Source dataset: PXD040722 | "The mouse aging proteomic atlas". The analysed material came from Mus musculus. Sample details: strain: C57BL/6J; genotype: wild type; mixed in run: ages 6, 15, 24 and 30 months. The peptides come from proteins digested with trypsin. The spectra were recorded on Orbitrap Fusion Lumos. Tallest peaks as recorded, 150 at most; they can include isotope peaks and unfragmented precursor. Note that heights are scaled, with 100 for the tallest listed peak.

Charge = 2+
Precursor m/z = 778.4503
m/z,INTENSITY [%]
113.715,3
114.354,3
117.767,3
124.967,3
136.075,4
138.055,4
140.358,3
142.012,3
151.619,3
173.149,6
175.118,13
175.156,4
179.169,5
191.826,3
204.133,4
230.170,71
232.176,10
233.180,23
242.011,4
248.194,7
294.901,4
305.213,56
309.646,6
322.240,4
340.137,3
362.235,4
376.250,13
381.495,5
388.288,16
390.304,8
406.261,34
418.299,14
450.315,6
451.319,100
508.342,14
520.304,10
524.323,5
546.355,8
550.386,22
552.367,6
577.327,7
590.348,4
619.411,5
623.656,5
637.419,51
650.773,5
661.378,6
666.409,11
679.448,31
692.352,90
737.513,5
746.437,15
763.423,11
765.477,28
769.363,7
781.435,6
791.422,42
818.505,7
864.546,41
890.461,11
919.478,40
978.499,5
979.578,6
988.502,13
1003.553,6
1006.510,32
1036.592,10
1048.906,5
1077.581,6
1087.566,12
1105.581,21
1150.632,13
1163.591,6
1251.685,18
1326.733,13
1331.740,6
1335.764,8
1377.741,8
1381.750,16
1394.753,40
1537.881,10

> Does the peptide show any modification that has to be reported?
Yes. Mods: a TMTpro tag on the N-terminus and a TMTpro tag on K9.

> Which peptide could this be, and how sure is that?
[+304.2071]-TNGDVQSVK[+304.2071]
Confidence: 99%

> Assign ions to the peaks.
cleaved tag = 305.213, b1 = 406.261, y1 = 451.319, b2 = 520.304, y2 = 550.386, b3 = 577.327, y3-H2O = 619.411, y3 = 637.419, b4 = 692.352, a5 = 763.423, y4 = 765.477, b5 = 791.422, y5 = 864.546, b6 = 919.478, y6 = 979.578, b7-H2O = 988.502, b7 = 1006.510, y7 = 1036.592, a8 = 1077.581, b8-H2O = 1087.566, b8 = 1105.581, y8 = 1150.632